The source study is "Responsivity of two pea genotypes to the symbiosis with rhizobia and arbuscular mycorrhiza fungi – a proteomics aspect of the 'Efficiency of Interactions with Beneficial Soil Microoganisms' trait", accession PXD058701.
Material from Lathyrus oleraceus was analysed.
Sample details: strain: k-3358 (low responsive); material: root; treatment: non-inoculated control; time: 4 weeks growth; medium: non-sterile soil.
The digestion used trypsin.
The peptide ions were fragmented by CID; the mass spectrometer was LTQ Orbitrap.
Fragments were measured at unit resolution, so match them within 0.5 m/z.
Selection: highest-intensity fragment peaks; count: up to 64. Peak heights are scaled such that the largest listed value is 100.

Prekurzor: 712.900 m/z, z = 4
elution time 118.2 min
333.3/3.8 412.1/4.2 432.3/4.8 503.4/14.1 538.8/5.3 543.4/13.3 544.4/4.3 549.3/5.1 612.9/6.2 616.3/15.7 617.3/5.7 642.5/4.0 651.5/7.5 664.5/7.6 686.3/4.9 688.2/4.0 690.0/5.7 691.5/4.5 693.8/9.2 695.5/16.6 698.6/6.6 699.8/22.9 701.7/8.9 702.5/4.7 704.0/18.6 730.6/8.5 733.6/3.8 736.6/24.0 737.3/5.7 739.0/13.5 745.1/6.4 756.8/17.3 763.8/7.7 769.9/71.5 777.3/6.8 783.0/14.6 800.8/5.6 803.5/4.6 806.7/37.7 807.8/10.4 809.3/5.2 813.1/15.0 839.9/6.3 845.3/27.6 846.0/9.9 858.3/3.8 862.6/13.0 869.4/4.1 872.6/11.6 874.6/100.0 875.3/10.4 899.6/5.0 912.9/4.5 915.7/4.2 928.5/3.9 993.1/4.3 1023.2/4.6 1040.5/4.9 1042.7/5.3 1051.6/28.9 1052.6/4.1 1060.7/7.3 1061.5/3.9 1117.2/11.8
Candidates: {"DLSNLVKPEDIINSEHLTTLLAVVSK": 0.99}
Formula: C126H214N32O42; Calculated mass: 2847.5593 Da; Cleavages seen: 14 of 25; Protein match: V-type proton ATPase subunit C (KIW84_033144, A0A9D5B3B4); Position in protein: 167-192; Organism: Pisum sativum; Observed mass: 2847.571 Da
Identified fragments:
333.3/3.8[y3+] 412.1/4.2[?] 432.3/4.8[y4+] 503.4/14.1[y5+] 538.8/5.3[?] 543.4/13.3[b5+] 544.4/4.3[b5+ isotope] 549.3/5.1[?] 612.9/6.2[?] 616.3/15.7[y6+] 617.3/5.7[y6+ isotope] 642.5/4.0[b6+] 651.5/7.5[?] 664.5/7.6[?] 686.3/4.9[?] 688.2/4.0[?] 690.0/5.7[?] 691.5/4.5[?] 693.8/9.2[y19+++] 695.5/16.6[?] 698.6/6.6[?] 699.8/22.9[y13++] 701.7/8.9[?] 702.5/4.7[?] 704.0/18.6[?] 730.6/8.5[?] 733.6/3.8[?] 736.6/24.0[y20+++] 737.3/5.7[?] 739.0/13.5[?] 745.1/6.4[?] 756.8/17.3[y14++] 763.8/7.7[?] 769.9/71.5[b14++ or y21+++] 777.3/6.8[?] 783.0/14.6[b21+++] 800.8/5.6[?] 803.5/4.6[?] 806.7/37.7[b22+++] 807.8/10.4[?] 809.3/5.2[?] 813.1/15.0[y15++] 839.9/6.3[?] 845.3/27.6[y23+++] 846.0/9.9[?] 858.3/3.8[?] 862.6/13.0[?] 869.4/4.1[?] 872.6/11.6[b24+++] 874.6/100.0[y24+++] 875.3/10.4[?] 899.6/5.0[?] 912.9/4.5[?] 915.7/4.2[?] 928.5/3.9[?] 993.1/4.3[?] 1023.2/4.6[?] 1040.5/4.9[?] 1042.7/5.3[?] 1051.6/28.9[b19-H2O++] 1052.6/4.1[?] 1060.7/7.3[b19++] 1061.5/3.9[?] 1117.2/11.8[b20++]